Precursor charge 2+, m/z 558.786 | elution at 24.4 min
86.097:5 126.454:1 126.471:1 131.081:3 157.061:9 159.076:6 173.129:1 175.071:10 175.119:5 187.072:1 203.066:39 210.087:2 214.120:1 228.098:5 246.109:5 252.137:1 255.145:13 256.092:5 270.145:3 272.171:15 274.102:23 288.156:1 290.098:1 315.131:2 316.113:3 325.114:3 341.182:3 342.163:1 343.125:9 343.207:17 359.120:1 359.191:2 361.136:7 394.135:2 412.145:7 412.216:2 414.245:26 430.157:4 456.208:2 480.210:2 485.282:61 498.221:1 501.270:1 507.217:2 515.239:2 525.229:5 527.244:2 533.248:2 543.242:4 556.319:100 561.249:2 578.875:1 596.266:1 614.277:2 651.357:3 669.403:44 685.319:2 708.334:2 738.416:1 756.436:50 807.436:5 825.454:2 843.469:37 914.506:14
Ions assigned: 175.119 is y1; 272.171 is y2; 343.207 is y3; 414.245 is y4; 485.282 is y5; 556.319 is y6; 669.403 is y7; 756.436 is y8; 843.469 is y9; 914.506 is y10; 203.066 is b2; 274.102 is b3; 361.136 is b4; 561.249 is b6; 255.145 is y2-NH3; 738.416 is y8-H2O; 825.454 is y9-H2O; 256.092 is b3-H2O; 343.125 is b4-H2O; 430.157 is b5-H2O; 543.242 is b6-H2O; 614.277 is b7-H2O; 685.319 is b8-H2O; 175.071 is a2; 246.109 is a3; 131.081 is internal AS-CO; 159.076 is internal AS; 187.072 is internal DA; 214.120 is internal AAA; 270.145 is internal SSL-H2O; 288.156 is internal SSL; 359.191 is internal ASSL; 86.097 is L/I immonium
Leading candidate: SDASSLAAAAPR
Estimated confidence: 99%
Intensity explained: 87% | Backbone bonds with an ion: 10 of 11 | Measured neutral mass: 1115.557 Da

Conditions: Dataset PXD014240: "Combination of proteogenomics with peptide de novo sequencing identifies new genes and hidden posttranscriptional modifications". The biological source of the sample is Sordaria macrospora. Conditions of this sample: strain: R19027 (wild type); genotype: wild type; genome: PRJNA391581; material: mycelium; time: 7 days; medium: BMM liquid medium; method: trypsin digestion, pH 8. Proteins were proteolysed with trypsin.